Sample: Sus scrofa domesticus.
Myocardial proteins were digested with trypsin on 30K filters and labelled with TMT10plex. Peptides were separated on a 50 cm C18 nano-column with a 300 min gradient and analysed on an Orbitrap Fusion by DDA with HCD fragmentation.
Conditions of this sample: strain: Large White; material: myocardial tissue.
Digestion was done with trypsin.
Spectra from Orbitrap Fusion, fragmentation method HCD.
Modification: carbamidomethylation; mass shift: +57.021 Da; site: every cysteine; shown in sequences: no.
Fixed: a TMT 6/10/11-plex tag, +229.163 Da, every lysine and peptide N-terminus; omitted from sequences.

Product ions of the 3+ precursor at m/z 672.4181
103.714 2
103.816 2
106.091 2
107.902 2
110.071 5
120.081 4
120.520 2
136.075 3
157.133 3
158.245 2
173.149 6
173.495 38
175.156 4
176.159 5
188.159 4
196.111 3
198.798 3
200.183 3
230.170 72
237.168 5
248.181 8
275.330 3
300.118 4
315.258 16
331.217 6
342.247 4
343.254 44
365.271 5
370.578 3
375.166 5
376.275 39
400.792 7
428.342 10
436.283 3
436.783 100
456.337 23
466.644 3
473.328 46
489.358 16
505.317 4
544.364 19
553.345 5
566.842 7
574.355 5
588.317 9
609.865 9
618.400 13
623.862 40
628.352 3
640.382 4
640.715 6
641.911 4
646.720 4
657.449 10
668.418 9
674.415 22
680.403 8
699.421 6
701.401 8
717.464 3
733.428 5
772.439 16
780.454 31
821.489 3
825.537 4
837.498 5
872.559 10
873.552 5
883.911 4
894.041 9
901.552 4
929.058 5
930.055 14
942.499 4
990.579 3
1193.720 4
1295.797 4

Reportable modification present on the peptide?
No, there is none to report.

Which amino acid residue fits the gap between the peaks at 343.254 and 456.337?
The observed gap, 113.083, agrees with the residue mass of leucine or isoleucine (L/I), 113.084.

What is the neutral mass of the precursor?
2014.232 Da, calculated as (m/z − 1.00728) × 3.

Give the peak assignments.
ion	m/z
cleaved tag	230.170
int PDS	300.118
a1	315.258
b1	343.254
y1	376.275
a2	428.342
b2	456.337
y2	505.317
y6²⁺	574.355
y3	618.400
b8²⁺	641.911
b4	668.418
y8²⁺	674.415
b9²⁺	699.421
y4	733.428
y10²⁺	780.454

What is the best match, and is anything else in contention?
LIPDSIGKDIEK [0.99]
Apparently also in the isolation window: ASAELALGENNEVLK, charge 3, m/z 672.72; its peaks: y2 489.358, b4 588.317, b5 701.401, y4 717.464, b6 772.439